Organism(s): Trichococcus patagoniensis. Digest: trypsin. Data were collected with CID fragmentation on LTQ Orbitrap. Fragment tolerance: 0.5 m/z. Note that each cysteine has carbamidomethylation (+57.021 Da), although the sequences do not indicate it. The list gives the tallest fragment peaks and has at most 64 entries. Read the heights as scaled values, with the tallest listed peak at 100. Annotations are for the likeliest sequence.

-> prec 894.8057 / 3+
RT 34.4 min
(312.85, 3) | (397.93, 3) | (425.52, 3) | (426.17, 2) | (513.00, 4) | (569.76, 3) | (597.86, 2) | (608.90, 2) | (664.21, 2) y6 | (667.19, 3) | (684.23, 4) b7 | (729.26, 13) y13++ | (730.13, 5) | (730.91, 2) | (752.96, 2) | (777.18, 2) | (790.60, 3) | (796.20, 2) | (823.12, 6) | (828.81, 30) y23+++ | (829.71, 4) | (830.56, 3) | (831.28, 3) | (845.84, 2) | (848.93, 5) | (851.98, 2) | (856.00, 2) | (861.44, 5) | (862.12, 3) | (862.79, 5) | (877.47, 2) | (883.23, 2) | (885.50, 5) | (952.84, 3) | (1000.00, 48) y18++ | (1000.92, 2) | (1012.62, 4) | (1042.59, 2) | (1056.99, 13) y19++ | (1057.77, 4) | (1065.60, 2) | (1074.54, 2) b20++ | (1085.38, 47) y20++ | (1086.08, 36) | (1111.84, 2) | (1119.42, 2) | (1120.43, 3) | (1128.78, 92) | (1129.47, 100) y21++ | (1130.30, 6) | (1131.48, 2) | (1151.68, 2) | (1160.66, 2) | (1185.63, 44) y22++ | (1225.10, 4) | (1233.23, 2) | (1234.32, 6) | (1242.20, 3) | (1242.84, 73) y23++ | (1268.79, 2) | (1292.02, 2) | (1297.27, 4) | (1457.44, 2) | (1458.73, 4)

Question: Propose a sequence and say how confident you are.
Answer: VVNISGNPDESIPVQKDLLETASEK, almost certain, 99%

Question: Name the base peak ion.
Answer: The annotation at m/z 1129.47 is y21++, which stands for the last 21 residues (SGNPDESIPVQKDLLETASEK), charge 2+.

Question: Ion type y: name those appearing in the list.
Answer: y6, y13, y18, y19, y20, y21, y22 and y23.